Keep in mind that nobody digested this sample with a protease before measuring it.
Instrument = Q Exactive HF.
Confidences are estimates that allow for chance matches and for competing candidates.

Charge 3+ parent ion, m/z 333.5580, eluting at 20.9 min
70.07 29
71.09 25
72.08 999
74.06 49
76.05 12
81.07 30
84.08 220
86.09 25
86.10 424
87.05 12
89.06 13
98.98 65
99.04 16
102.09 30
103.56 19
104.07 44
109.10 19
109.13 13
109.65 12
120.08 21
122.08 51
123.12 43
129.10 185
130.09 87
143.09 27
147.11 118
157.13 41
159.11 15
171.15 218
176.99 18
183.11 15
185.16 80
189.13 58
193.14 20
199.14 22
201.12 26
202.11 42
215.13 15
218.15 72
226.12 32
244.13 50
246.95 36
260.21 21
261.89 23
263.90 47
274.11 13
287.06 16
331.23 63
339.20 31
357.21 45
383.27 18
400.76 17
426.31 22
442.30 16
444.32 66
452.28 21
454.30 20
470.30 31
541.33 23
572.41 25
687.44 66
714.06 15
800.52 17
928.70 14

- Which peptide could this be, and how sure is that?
  VVLDKLLAK
Certainty: firm, 99%

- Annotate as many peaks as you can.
  147.11 y1, 74.06 y1 2+, 218.15 y2, 331.23 y3, 444.32 y4, 572.41 y5, 687.44 y6, 800.52 y7, 400.76 y7 2+, 199.14 b2, 129.10 y1-H2O, 130.09 y1-NH3, 201.12 y2-NH3, 426.31 y4-H2O, 171.15 a2, 244.13 internal-DK, 357.21 internal-LDK, 470.30 internal-LDKL, 72.08 imm. V, 84.08 imm. K-NH3, 86.10 imm. L/I

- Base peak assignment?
  mz=72.08; ion=imm. V; description=the immonium ion of valine

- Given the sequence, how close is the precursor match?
  We calculate m/z 333.5585, so the error is -1.4 ppm.

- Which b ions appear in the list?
  b2.